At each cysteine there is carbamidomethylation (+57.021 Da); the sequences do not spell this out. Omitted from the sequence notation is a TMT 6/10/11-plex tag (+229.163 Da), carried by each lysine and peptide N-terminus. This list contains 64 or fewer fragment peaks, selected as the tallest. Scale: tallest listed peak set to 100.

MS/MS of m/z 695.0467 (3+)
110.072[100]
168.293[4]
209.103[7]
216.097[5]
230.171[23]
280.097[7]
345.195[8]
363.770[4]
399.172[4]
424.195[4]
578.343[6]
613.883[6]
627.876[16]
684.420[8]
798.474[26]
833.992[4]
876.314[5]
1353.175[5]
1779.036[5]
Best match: DLKPENVLLDAHM[Oxidation]N
Reliability: near certain, 99%
Modified residues: oxidation on M13
Formula: C85[13C]8H153N21[15N]2O28S
Mass error: -0.1 ppm
Cleavages seen: 7 of 13
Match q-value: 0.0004
Observed mass: 2082.118 Da
Residues whose order the peaks leave open: L2-N6, L9-D10, M13-N14
Assignments:
| m/z | ion |
|---|---|
| 110.072 | immonium H |
| 209.103 | int. AH |
| 216.097 | y2-CH4SO |
| 230.171 | intact tag |
| 280.097 | y2 |
| 345.195 | b1 |
| 424.195 | y4-CH4SO |
| 578.343 | b6²⁺ |
| 627.876 | b7²⁺ |
| 684.420 | b8²⁺ |
| 798.474 | b10²⁺ |
| 833.992 | b11²⁺ |

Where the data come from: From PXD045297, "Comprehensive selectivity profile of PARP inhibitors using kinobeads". Sample: Homo sapiens. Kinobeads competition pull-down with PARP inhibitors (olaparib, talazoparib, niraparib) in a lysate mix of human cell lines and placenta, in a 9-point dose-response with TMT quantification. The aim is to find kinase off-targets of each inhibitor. Experimental condition: material: lysate mix of HEK293, K-562, HepG2 cells and placenta; method: kinobeads pull-down, TMT labelled. The protease here was trypsin.